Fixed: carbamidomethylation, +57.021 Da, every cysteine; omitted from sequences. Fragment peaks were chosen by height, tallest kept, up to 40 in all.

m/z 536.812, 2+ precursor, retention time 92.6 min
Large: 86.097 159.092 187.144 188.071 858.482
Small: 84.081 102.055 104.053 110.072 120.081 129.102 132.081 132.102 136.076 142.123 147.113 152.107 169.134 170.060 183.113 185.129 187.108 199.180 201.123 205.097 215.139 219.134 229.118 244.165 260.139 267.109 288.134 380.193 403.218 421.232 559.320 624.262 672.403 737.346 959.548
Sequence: LTWLRPSSL
Confidence: 99%
Elemental formula: C50H81N13O13
Theoretical neutral mass: 1071.6077 Da
Share of listed intensity explained: 61%
Bonds covered: 6 of 8
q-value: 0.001
Protein: FAD-binding PCMH-type domain-containing protein (NEMVEDRAFT_v1g192610, A7SR70)
Protein's organism: Nematostella vectensis
Precursor neutral mass: 1071.609 Da
Specificity: one end was not made by the enzyme
Fragment annotation: 86.097: Imm-L/I, 132.102: y1, 159.092: Imm-W, 187.144: a2, 201.123: y2-H2O, 215.139: b2, 219.134: y2, 260.139: internal-TW-CO, 288.134: internal-TW, 403.218: y4, 421.232: y7-NH3++, 559.320: y5, 672.403: y6, 858.482: y7

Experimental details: The biological material was derived from Nematostella vectensis. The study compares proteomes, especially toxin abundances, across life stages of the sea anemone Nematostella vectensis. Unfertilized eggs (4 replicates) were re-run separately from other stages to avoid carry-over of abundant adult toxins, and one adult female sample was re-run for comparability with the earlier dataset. The digest was prepared with trypsin. Instrument and fragmentation method: Q Exactive, HCD.